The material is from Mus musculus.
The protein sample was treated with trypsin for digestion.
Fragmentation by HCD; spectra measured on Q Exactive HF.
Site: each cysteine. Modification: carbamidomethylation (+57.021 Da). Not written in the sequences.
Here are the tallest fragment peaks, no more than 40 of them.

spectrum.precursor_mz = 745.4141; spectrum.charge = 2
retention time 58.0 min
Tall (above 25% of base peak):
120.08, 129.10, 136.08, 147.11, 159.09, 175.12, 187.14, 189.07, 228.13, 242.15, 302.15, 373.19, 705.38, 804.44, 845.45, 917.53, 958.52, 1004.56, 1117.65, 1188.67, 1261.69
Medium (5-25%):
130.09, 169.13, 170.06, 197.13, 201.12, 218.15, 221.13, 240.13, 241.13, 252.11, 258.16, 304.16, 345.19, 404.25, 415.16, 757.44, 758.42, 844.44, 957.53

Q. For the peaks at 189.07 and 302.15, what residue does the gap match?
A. Gap 113.08: leucine or isoleucine (L/I), residue mass 113.08.

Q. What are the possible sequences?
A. MGLAISLVATEKEK (confidence 0.99)

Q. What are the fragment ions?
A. y1-H2O at 129.10 | y1-NH3 at 130.09 | y1 at 147.11 | b2 at 189.07 | IS internal at 201.12 | GLA internal at 242.15 | b3 at 302.15 | a4 at 345.19 | b4 at 373.19 | y3 at 404.25 | y6 at 705.38 | y7 at 804.44 | y8 at 917.53 | y9 at 1004.56 | y10 at 1117.65 | y11 at 1188.67

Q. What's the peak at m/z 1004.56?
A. The identity of the m/z 1004.56 peak is y9: the last 9 residues (SLVATEKEK), charge 1+.